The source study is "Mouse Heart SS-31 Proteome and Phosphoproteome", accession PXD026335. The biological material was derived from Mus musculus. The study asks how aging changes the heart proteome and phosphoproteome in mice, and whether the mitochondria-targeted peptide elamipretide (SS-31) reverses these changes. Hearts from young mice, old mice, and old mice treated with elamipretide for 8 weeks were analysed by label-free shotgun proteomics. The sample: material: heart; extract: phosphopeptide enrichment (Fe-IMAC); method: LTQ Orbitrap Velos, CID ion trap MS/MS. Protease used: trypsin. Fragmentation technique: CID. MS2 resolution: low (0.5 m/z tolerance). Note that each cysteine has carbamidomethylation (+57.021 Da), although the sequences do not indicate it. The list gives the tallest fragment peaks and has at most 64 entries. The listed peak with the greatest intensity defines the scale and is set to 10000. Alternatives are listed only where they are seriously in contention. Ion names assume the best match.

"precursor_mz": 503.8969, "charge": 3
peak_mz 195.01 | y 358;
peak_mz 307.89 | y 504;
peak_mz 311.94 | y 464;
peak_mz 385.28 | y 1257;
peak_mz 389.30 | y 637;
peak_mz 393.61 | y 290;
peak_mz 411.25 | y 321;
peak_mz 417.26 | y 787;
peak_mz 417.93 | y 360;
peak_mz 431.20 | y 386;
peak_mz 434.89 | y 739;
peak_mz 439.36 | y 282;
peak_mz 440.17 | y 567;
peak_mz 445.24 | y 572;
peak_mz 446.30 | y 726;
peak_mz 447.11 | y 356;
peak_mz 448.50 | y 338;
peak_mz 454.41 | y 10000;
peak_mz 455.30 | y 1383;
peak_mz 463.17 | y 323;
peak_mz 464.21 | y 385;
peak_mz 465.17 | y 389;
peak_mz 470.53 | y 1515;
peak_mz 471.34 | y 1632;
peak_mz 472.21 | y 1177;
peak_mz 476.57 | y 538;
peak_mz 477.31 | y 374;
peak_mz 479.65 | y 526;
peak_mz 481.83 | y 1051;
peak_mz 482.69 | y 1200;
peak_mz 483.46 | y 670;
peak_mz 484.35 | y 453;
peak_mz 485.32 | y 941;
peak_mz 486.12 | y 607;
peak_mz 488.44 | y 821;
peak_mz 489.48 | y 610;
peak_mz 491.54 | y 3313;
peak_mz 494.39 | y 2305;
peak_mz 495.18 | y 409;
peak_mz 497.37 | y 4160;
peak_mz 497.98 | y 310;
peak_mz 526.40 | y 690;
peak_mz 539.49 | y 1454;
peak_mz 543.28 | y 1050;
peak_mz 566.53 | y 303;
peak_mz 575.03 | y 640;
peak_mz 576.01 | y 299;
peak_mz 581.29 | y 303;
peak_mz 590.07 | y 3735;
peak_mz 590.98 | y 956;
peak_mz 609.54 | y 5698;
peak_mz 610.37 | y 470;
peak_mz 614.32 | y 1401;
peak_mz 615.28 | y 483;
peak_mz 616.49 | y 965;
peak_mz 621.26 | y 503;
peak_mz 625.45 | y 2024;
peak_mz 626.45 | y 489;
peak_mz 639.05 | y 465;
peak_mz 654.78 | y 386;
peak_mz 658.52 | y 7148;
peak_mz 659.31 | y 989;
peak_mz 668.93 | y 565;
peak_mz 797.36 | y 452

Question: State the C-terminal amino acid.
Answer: Arginine (R).

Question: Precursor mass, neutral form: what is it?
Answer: Subtract 1.00728 from the m/z and multiply the result by 3: 1508.669 Da.

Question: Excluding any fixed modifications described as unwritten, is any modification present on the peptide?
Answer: Yes, namely phosphorylation on S4.

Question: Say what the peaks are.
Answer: 195.01 = b2; 454.41 = y3-H2O; 455.30 = y3-H2O 13C; 543.28 = y4; 609.54 = y12-H3PO4^2+ or y11^2+; 614.32 = y5; 615.28 = y5 13C; 658.52 = y12^2+; 797.36 = b8

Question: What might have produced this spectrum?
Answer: GHPS[+79.9663]PLAGVAACHR, 99%

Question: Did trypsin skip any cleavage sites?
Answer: None were missed.

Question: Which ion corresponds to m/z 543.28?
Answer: m/z 543.28 is due to y4, that is, the last 4 residues (ACHR), charge 1+.